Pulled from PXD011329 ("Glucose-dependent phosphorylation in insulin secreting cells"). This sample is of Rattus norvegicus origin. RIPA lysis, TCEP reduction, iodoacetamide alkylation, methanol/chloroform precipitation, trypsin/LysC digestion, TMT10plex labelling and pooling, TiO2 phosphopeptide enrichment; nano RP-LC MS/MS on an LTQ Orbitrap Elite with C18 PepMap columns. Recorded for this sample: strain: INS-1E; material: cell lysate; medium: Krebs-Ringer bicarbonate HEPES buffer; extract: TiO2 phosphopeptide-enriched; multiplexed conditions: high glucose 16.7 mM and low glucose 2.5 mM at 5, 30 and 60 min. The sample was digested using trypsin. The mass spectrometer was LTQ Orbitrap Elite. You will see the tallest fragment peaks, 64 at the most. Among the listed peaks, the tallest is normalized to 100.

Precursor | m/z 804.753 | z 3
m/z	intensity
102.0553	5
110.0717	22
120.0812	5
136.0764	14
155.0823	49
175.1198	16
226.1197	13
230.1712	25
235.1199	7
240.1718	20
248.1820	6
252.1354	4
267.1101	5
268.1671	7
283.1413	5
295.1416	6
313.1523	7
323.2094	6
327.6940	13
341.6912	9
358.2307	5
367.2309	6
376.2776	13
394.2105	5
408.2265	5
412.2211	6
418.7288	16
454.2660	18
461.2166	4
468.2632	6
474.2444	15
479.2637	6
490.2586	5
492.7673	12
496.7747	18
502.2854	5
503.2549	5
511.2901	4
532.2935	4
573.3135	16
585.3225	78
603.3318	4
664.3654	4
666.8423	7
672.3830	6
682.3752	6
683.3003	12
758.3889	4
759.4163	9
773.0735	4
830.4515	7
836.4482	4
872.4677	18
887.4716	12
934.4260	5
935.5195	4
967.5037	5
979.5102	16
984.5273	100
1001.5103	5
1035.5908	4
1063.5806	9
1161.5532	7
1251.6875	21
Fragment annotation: 175.1198 = y(1), 474.2444 = y(6), 573.3135 = y(7), 672.3830 = y(8), 759.4163 = y(9), 830.4515 = y(10), 887.4716 = y(11), 984.5273 = y(12), 492.7673 = y(12) 2+, 1251.6875 = y(15), 358.2307 = b(1), 502.2854 = b(3), 683.3003 = b(4), 934.4260 = b(7), 1161.5532 = b(10), 967.5037 = y(12)-NH3, 585.3225 = b(4)-H3PO4, 682.3752 = b(5)-H3PO4, 836.4482 = b(7)-H3PO4, 935.5195 = b(8)-H3PO4, 1063.5806 = b(10)-H3PO4, 155.0823 = PG internal, 226.1197 = GAP internal, 252.1354 = PPG internal, 268.1671 = PGI internal, 283.1413 = GAPG internal, 313.1523 = PGAS internal, 408.2265 = PPGVG internal, 412.2211 = PGASV internal, 479.2637 = PPGVGA internal, 511.2901 = PGASVV internal, 230.1712 = intact tag
Top candidate: (+229.16)-QSGT(+79.97)PPGVGAPGIPGASVVGGAGGR - 0.90
Chemical formula: C97[13C]4H168N30[15N]O35P
Monoisotopic mass: 2411.2161 Da
Intensity explained: 63%
Bonds covered: 13 of 24
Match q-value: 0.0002
Source protein: RAB11-binding protein RELCH (Relch, A0A8I5ZRA1)
Location: 140-164
Species: Rattus norvegicus
Neutral mass: 2411.237 Da
Order not shown by the fragments: S2-G3, P5-G7, V8-A10, P11-I13, G20-G24